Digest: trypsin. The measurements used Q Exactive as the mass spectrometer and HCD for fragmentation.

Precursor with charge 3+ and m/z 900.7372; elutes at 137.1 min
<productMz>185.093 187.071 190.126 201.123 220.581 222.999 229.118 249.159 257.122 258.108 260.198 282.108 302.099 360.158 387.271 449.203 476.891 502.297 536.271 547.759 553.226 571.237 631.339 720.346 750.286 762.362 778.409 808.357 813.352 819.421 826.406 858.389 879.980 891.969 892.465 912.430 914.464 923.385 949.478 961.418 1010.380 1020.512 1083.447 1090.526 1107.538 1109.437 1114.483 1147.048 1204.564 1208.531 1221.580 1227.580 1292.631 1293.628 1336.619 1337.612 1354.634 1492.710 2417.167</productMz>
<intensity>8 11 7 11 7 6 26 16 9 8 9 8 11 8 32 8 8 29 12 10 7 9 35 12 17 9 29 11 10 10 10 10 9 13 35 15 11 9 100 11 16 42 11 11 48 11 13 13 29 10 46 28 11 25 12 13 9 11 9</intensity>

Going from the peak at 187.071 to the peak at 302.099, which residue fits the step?
Measured gap 115.028 versus residue mass 115.027: a match to aspartate (D).

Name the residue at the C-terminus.
It is arginine (R).

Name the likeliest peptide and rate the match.
ADDPSTYMEVVEAANSAGNFEDLVR (prob. 0.99)

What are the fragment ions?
[(185.093, "internal PS"), (187.071, "b2"), (201.123, "internal EV-CO"), (229.118, "internal EV"), (302.099, "b3"), (360.158, "internal MEV"), (387.271, "y3"), (449.203, "internal PSTY"), (502.297, "y4"), (631.339, "y5"), (750.286, "b7"), (778.409, "y6"), (892.465, "y7"), (949.478, "y8"), (1010.380, "b9"), (1020.512, "y9"), (1090.526, "y10-NH3"), (1107.538, "y10"), (1109.437, "b10"), (1204.564, "y11-NH3"), (1208.531, "b11"), (1221.580, "y11"), (1292.631, "y12"), (1492.710, "y14")]

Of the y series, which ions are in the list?
y3, y4, y5, y6, y7, y8, y9, y10, y11, y12 and y14.

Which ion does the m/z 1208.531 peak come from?
The ion observed at m/z 1208.531 is b11. It represents the first 11 residues (ADDPSTYMEVV), charge 1+.